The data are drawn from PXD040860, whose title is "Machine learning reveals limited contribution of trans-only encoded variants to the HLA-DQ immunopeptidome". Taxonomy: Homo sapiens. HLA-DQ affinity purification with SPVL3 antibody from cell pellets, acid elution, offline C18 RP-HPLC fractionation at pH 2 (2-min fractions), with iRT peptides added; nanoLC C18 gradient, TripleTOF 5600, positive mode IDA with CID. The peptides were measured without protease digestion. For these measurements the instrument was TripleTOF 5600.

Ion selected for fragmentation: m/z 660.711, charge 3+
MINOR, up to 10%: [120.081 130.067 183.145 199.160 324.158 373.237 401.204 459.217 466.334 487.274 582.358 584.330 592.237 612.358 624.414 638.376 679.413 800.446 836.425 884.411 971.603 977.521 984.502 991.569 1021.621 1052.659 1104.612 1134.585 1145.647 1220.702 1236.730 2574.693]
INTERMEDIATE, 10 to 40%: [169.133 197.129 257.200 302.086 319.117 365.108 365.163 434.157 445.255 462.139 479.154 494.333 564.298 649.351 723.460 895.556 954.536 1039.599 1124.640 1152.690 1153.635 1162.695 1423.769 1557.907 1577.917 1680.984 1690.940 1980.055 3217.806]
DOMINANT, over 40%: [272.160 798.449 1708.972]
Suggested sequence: IDDKGILRQITLNDLPVG
Confidence in the match: possible, 60%
Competing matches: other, possible, 40%
Observed mass: 1979.111 Da
Assigned peaks: y3+ = 272.16; b14++ = 798.45; b9+ = 1039.60; b10+ = 1152.69; a15+ = 1680.98; b15+ = 1708.97